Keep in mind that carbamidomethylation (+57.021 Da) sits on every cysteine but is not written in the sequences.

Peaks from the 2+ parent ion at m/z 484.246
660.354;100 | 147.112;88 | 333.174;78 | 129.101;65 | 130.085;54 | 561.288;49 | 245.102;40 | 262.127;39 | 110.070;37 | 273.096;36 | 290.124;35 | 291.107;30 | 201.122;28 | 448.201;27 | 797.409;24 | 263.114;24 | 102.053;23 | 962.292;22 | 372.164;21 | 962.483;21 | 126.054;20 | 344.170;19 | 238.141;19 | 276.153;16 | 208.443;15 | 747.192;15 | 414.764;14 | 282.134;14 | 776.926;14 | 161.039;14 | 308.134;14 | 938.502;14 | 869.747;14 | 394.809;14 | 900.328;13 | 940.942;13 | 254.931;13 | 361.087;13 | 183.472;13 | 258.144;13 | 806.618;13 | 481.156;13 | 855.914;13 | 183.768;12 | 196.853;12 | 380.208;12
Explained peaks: 147.11 [y(1) +K]; 276.15 [y(2) +E]; 333.17 [y(3) +G]; 448.20 [y(4) +D]; 561.29 [y(5) +I]; 660.35 [y(6) +V]; 797.41 [y(7) +H]; 308.13 [b(2) +[+42.0106]-QH]; 129.10 [y(1)-H2O]; 130.09 [y(1)-NH3]; 258.14 [y(2)-H2O]; 290.12 [b(2)-H2O]; 291.11 [b(2)-NH3]; 102.05 [immonium E]; 110.07 [immonium H]
Assignment: [+42.0106]-QHVIDGEK, 99%
Modified residues: acetylation on the N-terminus; Elemental formula: C41H66N12O15; Matched intensity: 54%; Backbone bonds with an ion: 7 of 7; Protein's organism: Homo sapiens; Measured neutral mass: 966.477 Da

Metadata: Origin (species): Homo sapiens. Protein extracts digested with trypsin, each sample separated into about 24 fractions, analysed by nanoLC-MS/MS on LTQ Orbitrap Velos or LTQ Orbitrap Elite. Peptides were generated by digestion with trypsin. The peptide ions were fragmented by HCD.